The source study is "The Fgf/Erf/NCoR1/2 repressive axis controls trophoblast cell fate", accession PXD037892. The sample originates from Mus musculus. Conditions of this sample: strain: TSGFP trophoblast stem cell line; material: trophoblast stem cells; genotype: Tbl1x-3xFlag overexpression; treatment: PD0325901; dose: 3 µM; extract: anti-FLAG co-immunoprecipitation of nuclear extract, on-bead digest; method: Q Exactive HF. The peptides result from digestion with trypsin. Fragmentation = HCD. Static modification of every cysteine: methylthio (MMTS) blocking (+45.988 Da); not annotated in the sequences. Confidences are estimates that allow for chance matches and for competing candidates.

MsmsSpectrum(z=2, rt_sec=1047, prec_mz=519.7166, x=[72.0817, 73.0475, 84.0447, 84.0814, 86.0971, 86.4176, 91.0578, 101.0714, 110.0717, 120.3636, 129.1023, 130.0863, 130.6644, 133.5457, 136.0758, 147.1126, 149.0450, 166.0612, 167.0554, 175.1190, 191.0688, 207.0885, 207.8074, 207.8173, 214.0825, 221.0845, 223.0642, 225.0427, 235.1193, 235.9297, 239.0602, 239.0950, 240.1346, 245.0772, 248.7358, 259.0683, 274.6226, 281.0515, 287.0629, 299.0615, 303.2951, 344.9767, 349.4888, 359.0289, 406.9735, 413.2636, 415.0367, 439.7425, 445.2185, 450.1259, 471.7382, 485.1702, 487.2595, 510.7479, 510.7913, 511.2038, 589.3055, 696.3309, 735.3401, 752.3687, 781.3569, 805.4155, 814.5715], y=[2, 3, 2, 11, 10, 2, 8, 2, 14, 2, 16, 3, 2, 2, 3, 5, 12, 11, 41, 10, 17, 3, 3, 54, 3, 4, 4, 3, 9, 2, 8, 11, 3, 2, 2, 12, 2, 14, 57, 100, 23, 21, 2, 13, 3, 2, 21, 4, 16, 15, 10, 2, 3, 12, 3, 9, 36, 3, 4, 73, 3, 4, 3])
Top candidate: CHYAQSQR 90%
Theoretical neutral mass: 1037.4171 Da; Explained intensity: 33%; Cleavages seen: 4 of 7; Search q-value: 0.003; Protein match: Zinc finger CCCH-type antiviral protein 1 (Zc3hav1, Q3UPF5); Location: 96-103; Observed mass: 1037.419 Da
Assignments: y1 = 175.1190 | y5 = 589.3055 | y6 = 752.3687 | y7^2+ = 445.2185 | b2 = 287.0629 | b3 = 450.1259 | y6-NH3 = 735.3401 | a2 = 259.0683 | p-NH3^2+ = 511.2038 | imm Q-NH3 = 84.0447 | imm Q = 101.0714 | imm H = 110.0717 | imm Y = 136.0758